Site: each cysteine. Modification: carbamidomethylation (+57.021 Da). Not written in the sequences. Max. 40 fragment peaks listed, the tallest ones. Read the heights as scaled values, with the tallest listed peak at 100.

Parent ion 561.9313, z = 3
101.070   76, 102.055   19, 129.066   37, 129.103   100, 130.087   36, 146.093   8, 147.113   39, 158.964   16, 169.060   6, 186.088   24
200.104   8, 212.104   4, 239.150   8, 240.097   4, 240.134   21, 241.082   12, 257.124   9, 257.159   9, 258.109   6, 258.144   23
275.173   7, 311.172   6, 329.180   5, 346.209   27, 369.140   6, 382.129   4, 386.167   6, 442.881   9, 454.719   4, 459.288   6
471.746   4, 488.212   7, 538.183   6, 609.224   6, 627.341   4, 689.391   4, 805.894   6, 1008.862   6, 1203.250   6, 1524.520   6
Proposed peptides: {"AGQEQAEKEETLAQK, carrying an aluminium ion in place of three protons (+23.958 Da) at an undetermined site": "90%"}
Source protein: Sodium/glutamate symporter (HMPREF9195_01427, A0AA87NRC1)
Location: 200-214
Observed mass: 1682.772 Da
Assignments:
101.070   76 a(2), 102.055   19 imm E, 129.066   37 b(2), 129.103   100 y(1)-H2O, 130.087   36 y(1)-NH3, 146.093   8 ?, 147.113   39 y(1), 158.964   16 ?, 169.060   6 ?, 186.088   24 int. GQ
200.104   8 int. QA, 212.104   4 ?, 239.150   8 ?, 240.097   4 b(3)-NH3, 240.134   21 ?, 241.082   12 ?, 257.124   9 b(3), 257.159   9 y(2)-H2O, 258.109   6 ?, 258.144   23 y(2)-NH3
275.173   7 y(2), 311.172   6 ?, 329.180   5 y(3)-NH3, 346.209   27 y(3), 369.140   6 ?, 382.129   4 ?, 386.167   6 ?, 442.881   9 ?, 454.719   4 ?, 459.288   6 y(4)
471.746   4 ?, 488.212   7 ?, 538.183   6 b(5), 609.224   6 b(6), 627.341   4 ?, 689.391   4 y(6), 805.894   6 ?, 1008.862   6 ?, 1203.250   6 ?, 1524.520   6 ?

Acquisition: Sample details: material: cell pellet. Proteins were subjected to digestion with trypsin. Tandem mass spectra were obtained on Q Exactive.